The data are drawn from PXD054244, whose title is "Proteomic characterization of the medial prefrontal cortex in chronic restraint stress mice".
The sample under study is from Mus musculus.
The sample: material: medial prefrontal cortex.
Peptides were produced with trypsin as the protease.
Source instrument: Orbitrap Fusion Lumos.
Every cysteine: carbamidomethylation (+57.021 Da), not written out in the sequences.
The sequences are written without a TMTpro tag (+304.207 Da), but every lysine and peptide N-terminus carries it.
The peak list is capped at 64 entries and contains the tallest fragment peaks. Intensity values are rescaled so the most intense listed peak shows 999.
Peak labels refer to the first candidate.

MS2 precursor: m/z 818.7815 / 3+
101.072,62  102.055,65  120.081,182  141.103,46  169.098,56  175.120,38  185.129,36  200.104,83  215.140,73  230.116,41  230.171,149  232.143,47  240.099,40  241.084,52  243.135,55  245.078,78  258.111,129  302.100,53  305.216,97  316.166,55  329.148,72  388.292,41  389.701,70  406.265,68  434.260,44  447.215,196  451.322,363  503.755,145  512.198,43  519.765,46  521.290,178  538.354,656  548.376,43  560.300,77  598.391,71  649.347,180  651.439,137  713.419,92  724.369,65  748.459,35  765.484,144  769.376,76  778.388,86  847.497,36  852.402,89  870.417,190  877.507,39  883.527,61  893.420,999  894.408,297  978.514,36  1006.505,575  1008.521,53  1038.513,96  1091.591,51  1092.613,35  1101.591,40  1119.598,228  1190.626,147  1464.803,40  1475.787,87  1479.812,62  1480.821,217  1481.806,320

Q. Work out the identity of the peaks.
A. 451.322 [y1], 538.354 [y2], 651.439 [y3], 765.484 [y4], 406.265 [b1], 521.290 [b2], 649.347 [b3], 778.388 [b4], 893.420 [b5], 1006.505 [b6], 1119.598 [b7], 1190.626 [b8], 748.459 [y4-NH3], 877.507 [y5-NH3], 978.514 [a6], 1091.591 [a7], 185.129 [internal LA], 200.104 [internal AQ], 215.140 [internal EL-CO], 230.116 [internal QE-CO], 240.099 [internal QE-H2O], 243.135 [internal EL], 245.078 [internal ED], 258.111 [internal QE], 329.148 [internal AQE], 101.072 [imm(Q)], 102.055 [imm(E)], 305.216 [whole tag]

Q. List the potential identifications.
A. TDQEDLLAQELENLSK, 0.99

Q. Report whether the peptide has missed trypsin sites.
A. No missed cleavages.